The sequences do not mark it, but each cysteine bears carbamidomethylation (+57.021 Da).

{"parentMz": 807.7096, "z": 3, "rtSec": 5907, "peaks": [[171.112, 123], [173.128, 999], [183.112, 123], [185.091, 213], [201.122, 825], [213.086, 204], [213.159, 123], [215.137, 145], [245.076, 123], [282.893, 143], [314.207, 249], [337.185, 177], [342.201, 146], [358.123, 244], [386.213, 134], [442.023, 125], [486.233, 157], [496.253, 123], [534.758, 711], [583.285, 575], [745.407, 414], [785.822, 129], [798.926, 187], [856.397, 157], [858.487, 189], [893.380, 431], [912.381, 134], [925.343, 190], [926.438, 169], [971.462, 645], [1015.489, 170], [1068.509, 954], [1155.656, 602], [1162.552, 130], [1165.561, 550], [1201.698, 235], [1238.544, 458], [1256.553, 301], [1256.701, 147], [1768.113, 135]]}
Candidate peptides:
#1 TVILSCHDADGSPPPTYNWYK (prob. 90%)
Theoretical neutral mass: 2420.1107 Da
Explained intensity: 61%
Backbone bonds with an ion: 7 of 20
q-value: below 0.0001
Precursor neutral mass: 2420.107 Da
Residues the ladder does not order: T1-V2, L4-D8, A9-S12, P15-N18, W19-K21
Marked peaks: 173.13 a2; 183.11 b2-H2O; 185.09 int SP; 201.12 b2; 213.16 int VI; 314.21 b3; 486.23 y7 2+; 496.25 y3; 534.76 y8 2+; 583.29 y9 2+; 856.40 y6-H2O; 926.44 b8; 971.46 y7; 1068.51 y8; 1165.56 y9; 1238.54 b12-H2O; 1256.55 b12

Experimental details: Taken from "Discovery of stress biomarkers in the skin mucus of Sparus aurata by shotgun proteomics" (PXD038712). The material is from Sparus aurata. Skin mucus diluted, solubilised with DTT/EDTA buffer, cleaned up with a 2D clean-up kit, SP3 preparation, trypsin/LysC digestion; nanoLC C18 (50 cm) on Q Exactive, positive DDA top-10 HCD. The sample: material: skin mucus; treatment: hypoxia. Proteolysis was carried out with trypsin. What were the spectra measured on? Q Exactive.